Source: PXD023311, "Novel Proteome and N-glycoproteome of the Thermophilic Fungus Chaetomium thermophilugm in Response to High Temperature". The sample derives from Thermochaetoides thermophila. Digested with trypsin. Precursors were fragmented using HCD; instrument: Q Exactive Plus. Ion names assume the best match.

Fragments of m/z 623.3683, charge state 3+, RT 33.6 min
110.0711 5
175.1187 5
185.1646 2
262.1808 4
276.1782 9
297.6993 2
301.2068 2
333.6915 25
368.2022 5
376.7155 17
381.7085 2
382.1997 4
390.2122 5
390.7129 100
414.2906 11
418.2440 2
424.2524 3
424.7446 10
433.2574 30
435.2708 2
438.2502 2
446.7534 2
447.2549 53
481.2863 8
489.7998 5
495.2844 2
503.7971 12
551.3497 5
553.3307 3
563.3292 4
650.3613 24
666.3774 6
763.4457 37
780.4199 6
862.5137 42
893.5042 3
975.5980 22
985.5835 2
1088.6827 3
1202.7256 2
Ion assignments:
175.1187 → y1
435.2708 → y3
563.3292 → y4
650.3613 → y5
763.4457 → y6
862.5137 → y7
975.5980 → y8
1088.6827 → y9
1202.7256 → y10
301.2068 → b1
414.2906 → b2
551.3497 → b3
276.1782 → b3^2
666.3774 → b4
333.6915 → b4^2
780.4199 → b5
390.7129 → b5^2
893.5042 → b6
447.2549 → b6^2
503.7971 → b7^2
553.3307 → b8^2
418.2440 → y3-NH3
381.7085 → b5-H2O^2
382.1997 → b5-NH3^2
438.2502 → b6-H2O^2
495.2844 → b7-NH3^2
110.0711 → immonium H
Top hit: [+229.1629]-ALHDNLLVLSQFLR
ID confidence: 99%
Other possibilities: none in contention
Mods: a TMT 6/10/11-plex tag on the N-terminus | Mass error: -2.8 ppm | Explained intensity: 81% | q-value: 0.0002 | Order taken from the database: F12-L13